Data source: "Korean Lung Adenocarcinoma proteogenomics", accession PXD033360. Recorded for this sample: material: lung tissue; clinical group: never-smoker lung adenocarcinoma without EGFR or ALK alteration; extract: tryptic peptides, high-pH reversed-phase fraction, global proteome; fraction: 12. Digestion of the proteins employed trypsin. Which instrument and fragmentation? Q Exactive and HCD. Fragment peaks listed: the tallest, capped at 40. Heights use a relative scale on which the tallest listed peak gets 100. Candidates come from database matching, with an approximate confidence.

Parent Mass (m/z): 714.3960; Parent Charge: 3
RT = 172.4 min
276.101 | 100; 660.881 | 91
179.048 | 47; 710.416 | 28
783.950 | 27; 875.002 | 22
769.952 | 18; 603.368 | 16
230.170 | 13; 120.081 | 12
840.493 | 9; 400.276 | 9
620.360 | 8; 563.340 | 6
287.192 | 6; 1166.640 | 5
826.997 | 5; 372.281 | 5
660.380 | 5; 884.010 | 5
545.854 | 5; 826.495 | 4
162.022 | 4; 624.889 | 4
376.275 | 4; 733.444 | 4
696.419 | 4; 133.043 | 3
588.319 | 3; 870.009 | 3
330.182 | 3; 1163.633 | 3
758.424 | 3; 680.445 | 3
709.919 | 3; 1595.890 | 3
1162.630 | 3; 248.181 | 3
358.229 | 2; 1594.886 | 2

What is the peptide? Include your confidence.
[TMT6plex]-GLYGIK[TMT6plex]DDVFLSVPC[Carbamidomethyl], almost certain, 99%

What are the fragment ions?
mz,ion
179.048,y1
276.101,y2
287.192,b1
400.276,b2
563.340,b3
620.360,b4
733.444,b5
545.854,b6(2+)
603.368,b7(2+)
660.881,b8(2+)
710.416,b9(2+)
783.950,b10(2+)
840.493,b11(2+)
884.010,b12(2+)
875.002,b12-18(2+)
372.281,a2
588.319,int K[TMT6plex]DD
120.081,imm(F)
133.043,imm(C(cam))
230.170,cleaved tag